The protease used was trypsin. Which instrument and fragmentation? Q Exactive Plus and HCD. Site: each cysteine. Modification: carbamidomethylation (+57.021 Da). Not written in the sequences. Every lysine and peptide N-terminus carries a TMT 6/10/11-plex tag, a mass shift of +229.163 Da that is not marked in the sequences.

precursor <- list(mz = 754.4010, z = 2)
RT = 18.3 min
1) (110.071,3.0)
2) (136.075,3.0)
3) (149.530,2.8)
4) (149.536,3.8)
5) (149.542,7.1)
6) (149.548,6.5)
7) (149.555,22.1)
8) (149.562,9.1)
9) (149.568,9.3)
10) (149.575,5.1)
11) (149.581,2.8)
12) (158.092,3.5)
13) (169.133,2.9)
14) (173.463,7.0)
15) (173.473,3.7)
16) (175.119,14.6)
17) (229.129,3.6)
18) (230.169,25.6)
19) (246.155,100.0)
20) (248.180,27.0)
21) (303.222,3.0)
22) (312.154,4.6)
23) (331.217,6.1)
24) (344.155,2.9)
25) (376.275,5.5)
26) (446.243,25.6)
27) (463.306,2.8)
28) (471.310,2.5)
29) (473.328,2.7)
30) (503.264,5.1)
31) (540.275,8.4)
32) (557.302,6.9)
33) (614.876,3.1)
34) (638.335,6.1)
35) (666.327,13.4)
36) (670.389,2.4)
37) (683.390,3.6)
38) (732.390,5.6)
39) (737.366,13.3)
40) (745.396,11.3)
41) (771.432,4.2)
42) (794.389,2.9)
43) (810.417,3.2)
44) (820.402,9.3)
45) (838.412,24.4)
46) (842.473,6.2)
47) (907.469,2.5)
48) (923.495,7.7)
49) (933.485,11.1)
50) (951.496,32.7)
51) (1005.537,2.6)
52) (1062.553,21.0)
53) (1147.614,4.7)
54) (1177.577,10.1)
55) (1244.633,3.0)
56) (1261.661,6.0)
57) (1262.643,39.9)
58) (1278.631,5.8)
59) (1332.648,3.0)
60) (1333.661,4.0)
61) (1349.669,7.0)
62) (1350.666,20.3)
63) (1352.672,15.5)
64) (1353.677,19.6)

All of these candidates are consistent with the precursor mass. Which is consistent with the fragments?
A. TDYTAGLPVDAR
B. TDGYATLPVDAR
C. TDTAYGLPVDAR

Candidate B.

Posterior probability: 99%
Fragment ions: 246.155 [y2], 1262.643 [b10], 951.496 [b7], 230.169 [intact tag], 446.243 [b2], 838.412 [b6], 1062.553 [y10], 175.119 [y1], 666.327 [b4], 737.366 [b5], 745.396 [parent-H2O(2+)], 933.485 [b7-H2O], 1177.577 [y11], 820.402 [b6-H2O], 540.275 [y5-NH3], 923.495 [a7], 557.302 [y5], 842.473 [y8], 331.217 [b1], 638.335 [a4], 503.264 [b3], 1147.614 [b9], 312.154 [int. PVD], 771.432 [y7], 229.129 [y2-NH3], 158.092 [y1-NH3], 810.417 [a6], 136.075 [immonium Y], 303.222 [a1], 1244.633 [b10-H2O], 344.155 [y3-NH3], 1005.537 [y9], 670.389 [y6]